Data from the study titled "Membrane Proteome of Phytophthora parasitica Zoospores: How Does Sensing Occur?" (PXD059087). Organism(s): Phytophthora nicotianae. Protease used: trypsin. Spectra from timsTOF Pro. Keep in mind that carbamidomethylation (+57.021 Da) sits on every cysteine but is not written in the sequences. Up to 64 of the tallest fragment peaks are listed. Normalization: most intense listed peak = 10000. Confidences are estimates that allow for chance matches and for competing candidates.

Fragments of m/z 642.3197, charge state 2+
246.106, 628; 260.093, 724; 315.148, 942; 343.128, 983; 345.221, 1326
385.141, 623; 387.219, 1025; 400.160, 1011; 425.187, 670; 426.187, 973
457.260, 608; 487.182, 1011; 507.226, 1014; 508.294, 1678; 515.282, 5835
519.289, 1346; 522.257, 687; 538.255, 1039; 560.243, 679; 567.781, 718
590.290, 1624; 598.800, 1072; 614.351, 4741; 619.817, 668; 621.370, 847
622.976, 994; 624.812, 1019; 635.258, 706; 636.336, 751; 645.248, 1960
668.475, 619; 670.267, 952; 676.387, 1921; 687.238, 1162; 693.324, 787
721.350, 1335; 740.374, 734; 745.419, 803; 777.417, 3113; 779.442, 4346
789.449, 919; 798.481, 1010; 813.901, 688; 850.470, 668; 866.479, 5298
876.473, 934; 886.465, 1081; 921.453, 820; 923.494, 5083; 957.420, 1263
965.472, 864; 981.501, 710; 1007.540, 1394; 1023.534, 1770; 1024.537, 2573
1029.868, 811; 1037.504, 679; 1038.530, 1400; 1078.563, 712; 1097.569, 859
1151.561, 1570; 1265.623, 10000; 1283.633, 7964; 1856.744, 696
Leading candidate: STGNFYVPAEAK (0.90)
Molecular formula: C58H86N14O19
Theoretical neutral mass: 1282.6194 Da
Precursor mass error: +4.3 ppm
Share of listed intensity explained: 27%
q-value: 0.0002
Residues the ladder does not order: T2-G3, N4-F5, P8-K12
Fragment assignments:
y5+	515.282
y6+	614.351
y7+	777.417
y9+	1038.530
y11++	598.800
b3+	246.106
b5+	507.226
y11-NH3++	590.290
b4-NH3+	343.128
p+	1283.633